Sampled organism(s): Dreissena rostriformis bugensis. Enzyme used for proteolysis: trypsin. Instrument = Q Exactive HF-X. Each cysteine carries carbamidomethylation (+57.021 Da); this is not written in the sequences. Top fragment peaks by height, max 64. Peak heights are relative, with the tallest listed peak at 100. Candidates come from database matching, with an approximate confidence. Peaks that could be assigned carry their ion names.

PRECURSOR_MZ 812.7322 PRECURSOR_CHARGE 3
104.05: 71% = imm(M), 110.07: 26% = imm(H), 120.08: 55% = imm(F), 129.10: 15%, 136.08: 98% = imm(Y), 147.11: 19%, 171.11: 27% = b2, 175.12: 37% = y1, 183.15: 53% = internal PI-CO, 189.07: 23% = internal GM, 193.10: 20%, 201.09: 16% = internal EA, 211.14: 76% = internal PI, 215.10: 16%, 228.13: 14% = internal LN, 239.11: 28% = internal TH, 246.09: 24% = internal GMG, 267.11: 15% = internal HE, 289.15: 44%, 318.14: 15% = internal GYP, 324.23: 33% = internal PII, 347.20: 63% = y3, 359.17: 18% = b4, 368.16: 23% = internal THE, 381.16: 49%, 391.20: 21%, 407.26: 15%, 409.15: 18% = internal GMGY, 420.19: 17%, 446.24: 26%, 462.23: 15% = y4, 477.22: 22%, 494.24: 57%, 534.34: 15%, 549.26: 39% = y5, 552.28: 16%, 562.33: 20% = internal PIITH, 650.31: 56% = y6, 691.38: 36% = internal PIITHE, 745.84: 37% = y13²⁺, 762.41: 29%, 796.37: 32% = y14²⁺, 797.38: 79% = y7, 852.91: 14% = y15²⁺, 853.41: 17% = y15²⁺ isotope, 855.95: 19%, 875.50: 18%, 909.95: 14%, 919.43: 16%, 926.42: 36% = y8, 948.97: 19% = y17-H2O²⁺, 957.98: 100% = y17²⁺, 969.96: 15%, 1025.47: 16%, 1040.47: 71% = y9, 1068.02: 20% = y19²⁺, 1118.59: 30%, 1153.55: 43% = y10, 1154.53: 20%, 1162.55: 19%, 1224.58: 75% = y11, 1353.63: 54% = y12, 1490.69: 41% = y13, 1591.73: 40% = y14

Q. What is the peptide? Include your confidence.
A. LGMGYPIITHEALNEFTSDTAR
Assignment confidence: almost certain, 99%
Competing matches: none

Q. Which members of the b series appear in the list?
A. b2 and b4.